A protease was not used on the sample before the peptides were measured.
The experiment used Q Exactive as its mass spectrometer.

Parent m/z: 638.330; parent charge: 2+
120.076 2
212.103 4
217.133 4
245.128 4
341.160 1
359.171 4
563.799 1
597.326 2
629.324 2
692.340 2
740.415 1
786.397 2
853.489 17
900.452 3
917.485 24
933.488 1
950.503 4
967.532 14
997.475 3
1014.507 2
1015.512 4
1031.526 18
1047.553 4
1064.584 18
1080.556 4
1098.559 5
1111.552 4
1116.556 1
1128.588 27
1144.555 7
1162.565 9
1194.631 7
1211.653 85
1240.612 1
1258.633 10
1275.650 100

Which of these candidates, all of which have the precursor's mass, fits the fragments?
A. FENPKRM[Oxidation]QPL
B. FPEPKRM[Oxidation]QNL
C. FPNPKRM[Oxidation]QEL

C (FPNPKRM[Oxidation]QEL). Number of matched b and y ions: 2 for A, 4 for B and 9 for C.

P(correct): 99%
Interpreted peaks:
a2: 217.133
b2: 245.128
b3-H2O: 341.160
b3: 359.171
parent-H2O 2+: 629.324
y5: 692.340
b6: 740.415
PKRM[Oxidation]QE internal: 786.397
y7-CH4SO: 853.489
y7-NH3: 900.452
y7: 917.485
y8-CH4SO: 967.532
y8-NH3: 1014.507
b8: 1015.512
y8: 1031.526
y9-CH4SO: 1064.584
b9-CH4SO: 1080.556
y9-NH3: 1111.552
a9: 1116.556
y9: 1128.588
b9: 1144.555
parent: 1275.650